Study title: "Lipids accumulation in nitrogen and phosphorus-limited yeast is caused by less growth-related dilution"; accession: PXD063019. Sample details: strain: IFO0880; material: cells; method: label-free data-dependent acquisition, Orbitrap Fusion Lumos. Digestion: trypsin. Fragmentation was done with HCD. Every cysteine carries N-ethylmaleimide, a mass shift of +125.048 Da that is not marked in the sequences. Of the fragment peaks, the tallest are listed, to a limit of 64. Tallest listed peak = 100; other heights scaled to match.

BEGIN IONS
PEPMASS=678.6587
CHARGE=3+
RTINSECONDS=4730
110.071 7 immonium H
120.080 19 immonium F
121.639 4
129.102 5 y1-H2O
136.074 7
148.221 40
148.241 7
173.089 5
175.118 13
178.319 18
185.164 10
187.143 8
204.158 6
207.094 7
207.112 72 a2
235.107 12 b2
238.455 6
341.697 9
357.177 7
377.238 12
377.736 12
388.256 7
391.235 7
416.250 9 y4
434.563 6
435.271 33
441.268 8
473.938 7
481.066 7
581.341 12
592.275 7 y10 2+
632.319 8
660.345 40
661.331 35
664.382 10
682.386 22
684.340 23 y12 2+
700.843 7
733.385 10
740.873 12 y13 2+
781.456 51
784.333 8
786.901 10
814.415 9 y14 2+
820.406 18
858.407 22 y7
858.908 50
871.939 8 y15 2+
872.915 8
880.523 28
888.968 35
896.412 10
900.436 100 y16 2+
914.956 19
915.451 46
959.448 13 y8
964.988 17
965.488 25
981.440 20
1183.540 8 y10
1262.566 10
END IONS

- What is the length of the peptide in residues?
  18 residues.

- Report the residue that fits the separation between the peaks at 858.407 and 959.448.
  The observed gap, 101.041, agrees with the residue mass of threonine (T), 101.048.

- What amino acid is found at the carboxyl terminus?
  K (lysine).

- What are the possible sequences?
  SFGDFIALSHTCDVPTAK (prob. 0.99)

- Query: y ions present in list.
  y4, y7, y8, y10, y12, y13, y14, y15 and y16.

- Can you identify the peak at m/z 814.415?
  m/z 814.415 = y14 2+; the last 14 residues (FIALSHTCDVPTAK), charge 2+.

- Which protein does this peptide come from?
  RHTO0S01e09868g1_1 (RHTO0S_01e09868g, A0A061AMH6, Rhodotorula toruloides), residues 334 to 351; the same sequence is also encoded elsewhere (other genes: 2).